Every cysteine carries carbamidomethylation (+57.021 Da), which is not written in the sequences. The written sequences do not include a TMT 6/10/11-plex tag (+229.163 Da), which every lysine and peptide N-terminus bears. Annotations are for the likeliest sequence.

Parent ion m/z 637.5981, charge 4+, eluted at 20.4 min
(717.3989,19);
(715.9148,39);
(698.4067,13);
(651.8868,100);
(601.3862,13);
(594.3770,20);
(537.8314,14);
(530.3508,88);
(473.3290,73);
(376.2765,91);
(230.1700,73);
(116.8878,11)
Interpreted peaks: y1 +K at 376.2765, y2 +P at 473.3290, y3 +G at 530.3508, y4 +A at 601.3862, b5 at 717.3989, b6++ +K at 537.8314, b7++ +L at 594.3770, b8++ +D at 651.8868, b9++ +Q at 715.9148, y5-NH3 at 698.4067, cleaved tag at 230.1700
Suggested sequence: VTTADKLDQEGSENAGPK
Probability: 99%
Modifications: only the fixed ones
Elemental formula: C100[13C]12H186N25[15N]3O38
Calculated monoisotopic mass: 2546.3796 Da
Precursor mass error: -6.4 ppm
Intensity explained: 98%
Bonds covered: 9 of 17
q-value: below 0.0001
Protein match: Probable ATP-dependent RNA helicase DDX4 isoform X1 (ddx4, A0AC58GIH0)
Residues: 295-312
Species: Danio rerio
Measured neutral mass: 2546.363 Da
Residues whose order the peaks leave open: V1-D5, E10-N14

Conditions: The sample derives from Danio rerio. Recorded for this sample: material: testis; time: 21 days exposure. enzyme=trypsin. Measured on Q Exactive.